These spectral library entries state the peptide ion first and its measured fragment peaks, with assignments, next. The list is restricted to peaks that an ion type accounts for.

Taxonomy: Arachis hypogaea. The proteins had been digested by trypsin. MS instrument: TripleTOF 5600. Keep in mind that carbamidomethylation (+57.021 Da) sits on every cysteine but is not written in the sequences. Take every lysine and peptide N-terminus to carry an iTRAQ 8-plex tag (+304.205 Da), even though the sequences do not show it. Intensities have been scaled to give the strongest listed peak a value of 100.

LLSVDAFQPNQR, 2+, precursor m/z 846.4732
[1691.935,100] [precursor]
[418.298,19] [b1]
[860.442,10] [y7]
[1274.668,8] [y11]
[1161.568,8] [y10]
[514.278,6] [y4]
[531.383,5] [b2]
[832.510,5] [b5]
[305.215,4] [tag ion]
[975.476,3] [y8]
[175.120,3] [y1]
[390.304,3] [a1]
[618.412,3] [b3]
[1178.673,2] [b8]
[1389.777,2] [b10]
[1050.612,2] [b7]
[642.322,1] [y5]
Probability correct: 99%

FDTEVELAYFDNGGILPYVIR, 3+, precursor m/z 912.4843
[1025.511,100] [b6]
[797.400,59] [b4]
[647.386,52] [y5]
[136.075,44] [imm Y]
[567.310,37] [b2]
[760.475,31] [y6]
[896.452,27] [b5]
[175.120,22] [y1]
[1209.649,22] [b8]
[360.193,21] [internal PYV]
[1138.578,19] [b7]
[1216.687,13] [y11]
[1101.651,13] [y10]
[630.367,12] [y5-NH3]
[930.568,12] [y8]
[452.283,10] [b1]
[1363.756,10] [y12]
[987.581,9] [y9]
[769.410,8] [a4]
[779.390,8] [b4-H2O]
[650.349,8] [b3-H2O]
[997.514,7] [a6]
[1199.647,7] [y11-NH3]
[387.272,7] [y3]
[305.211,7] [tag ion]
[1372.720,6] [b9]
[668.345,6] [b3]
[235.110,6] [internal AY]
Probability correct: 99%

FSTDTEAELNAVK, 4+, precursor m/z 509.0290
[451.318,100] [y1]
[452.275,29] [b1]
[305.209,28] [tag ion]
[550.383,20] [y2]
[755.399,18] [b4]
[424.286,16] [a1]
[539.311,10] [b2]
[621.429,10] [y3]
[856.447,9] [b5]
[1056.513,9] [b7]
[521.295,8] [b2-H2O]
[1185.549,7] [b8]
[299.169,7] [internal LNA]
[985.464,6] [b6]
Probability correct: 99%

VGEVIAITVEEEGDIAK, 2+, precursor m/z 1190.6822
[451.316,100] [y1]
[689.418,68] [b4]
[404.274,59] [b1]
[986.624,58] [b7]
[590.338,55] [b3]
[305.210,55] [tag ion]
[802.490,53] [b5]
[635.442,47] [y3]
[1181.644,39] [precursor-H2O++]
[936.539,39] [y6]
[873.528,32] [b6]
[522.353,29] [y2]
[461.299,29] [b2]
[1168.743,29] [b9-H2O]
[1293.676,27] [y9]
[1315.752,26] [b10]
[562.344,26] [a3]
[1444.811,21] [b11]
Probability correct: 99%

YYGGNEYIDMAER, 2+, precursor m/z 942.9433
[506.245,100] [y4]
[468.280,57] [b1]
[175.118,30] [y1]
[1254.563,27] [y11]
[1417.606,25] [y12]
[440.286,20] [a1]
[1379.620,20] [b9]
[1197.537,19] [y10]
[988.485,16] [b6]
[305.215,15] [tag ion]
[631.332,13] [b2]
[1151.523,13] [b7]
[621.257,13] [y5]
[897.404,11] [y7]
[859.437,10] [b5]
[136.074,9] [imm Y]
[375.196,9] [y3]
[688.367,8] [b3]
[734.351,8] [y6]
Probability correct: 99%